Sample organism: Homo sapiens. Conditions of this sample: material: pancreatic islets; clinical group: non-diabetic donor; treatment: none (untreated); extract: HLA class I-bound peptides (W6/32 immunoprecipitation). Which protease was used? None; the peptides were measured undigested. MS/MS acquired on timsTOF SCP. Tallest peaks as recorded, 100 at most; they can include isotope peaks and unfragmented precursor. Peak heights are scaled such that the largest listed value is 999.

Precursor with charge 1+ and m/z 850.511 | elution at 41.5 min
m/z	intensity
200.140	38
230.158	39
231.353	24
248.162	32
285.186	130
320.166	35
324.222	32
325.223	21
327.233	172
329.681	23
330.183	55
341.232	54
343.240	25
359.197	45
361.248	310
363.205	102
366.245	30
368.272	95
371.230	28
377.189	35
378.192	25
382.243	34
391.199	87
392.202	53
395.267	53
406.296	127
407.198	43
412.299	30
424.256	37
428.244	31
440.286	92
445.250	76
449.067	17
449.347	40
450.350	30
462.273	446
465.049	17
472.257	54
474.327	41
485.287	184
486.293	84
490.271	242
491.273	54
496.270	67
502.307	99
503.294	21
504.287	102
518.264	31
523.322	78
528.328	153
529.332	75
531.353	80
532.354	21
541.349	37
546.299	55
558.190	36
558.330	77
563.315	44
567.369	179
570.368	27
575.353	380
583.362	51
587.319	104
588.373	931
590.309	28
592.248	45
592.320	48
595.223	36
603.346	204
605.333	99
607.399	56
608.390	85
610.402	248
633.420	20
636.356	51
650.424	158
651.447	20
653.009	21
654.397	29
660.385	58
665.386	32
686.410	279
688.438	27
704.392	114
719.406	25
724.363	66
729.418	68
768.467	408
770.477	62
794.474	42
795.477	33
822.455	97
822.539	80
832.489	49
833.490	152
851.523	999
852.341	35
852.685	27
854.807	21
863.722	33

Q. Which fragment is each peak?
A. 248.162 [y2], 320.166 [b3], 343.240 [y3-H2O], 361.248 [y3], 377.189 [b4], 462.273 [a5], 472.257 [b5-H2O], 474.327 [y4], 490.271 [b5], 491.273 [b5 isotope], 531.353 [y5], 532.354 [y5 isotope], 570.368 [y6-H2O], 575.353 [a6], 588.373 [y6], 603.346 [b6], 686.410 [b7-H2O], 704.392 [b7], 832.489 [prec-H2O], 833.490 [prec-NH3]

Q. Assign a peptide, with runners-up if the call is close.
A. YVGGILTK
Probability: 0.99

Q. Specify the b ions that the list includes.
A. b3, b4, b5, b6 and b7.

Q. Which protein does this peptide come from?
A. 2-hydroxyacylsphingosine 1-beta-galactosyltransferase (UGT8, Q16880), residues 260 to 267.

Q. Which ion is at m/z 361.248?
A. Ion: y3. m/z: 361.248. Corresponds to the last 3 residues (LTK), charge 1+.